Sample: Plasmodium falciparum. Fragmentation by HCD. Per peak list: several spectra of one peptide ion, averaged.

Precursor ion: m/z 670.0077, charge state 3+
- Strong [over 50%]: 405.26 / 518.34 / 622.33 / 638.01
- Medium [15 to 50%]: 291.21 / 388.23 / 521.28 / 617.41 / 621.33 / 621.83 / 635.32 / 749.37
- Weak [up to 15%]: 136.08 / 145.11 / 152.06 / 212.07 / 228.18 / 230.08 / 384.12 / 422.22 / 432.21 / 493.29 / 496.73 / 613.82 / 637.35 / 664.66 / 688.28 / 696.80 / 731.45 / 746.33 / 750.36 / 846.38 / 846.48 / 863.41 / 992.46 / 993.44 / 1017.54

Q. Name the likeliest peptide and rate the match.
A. [iTRAQ4plex]-YNVNNNEGNNNVINK[iTRAQ4plex]
Certainty: 99%

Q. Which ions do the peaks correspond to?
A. 291.21 is y(1), 405.26 is y(2), 518.34 is y(3), 617.41 is y(4), 731.45 is y(5), 422.22 is b(2), 521.28 is b(3), 635.32 is b(4), 749.37 is b(5), 863.41 is b(6), 992.46 is b(7), 388.23 is y(2)-17, 846.38 is b(6)-17, 493.29 is a(3), 136.08 is imm(Y), 145.11 is tag ion, 750.36 is b(5) iso1, 993.44 is b(7) iso1

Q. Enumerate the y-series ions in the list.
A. y1, y2, y3, y4 and y5.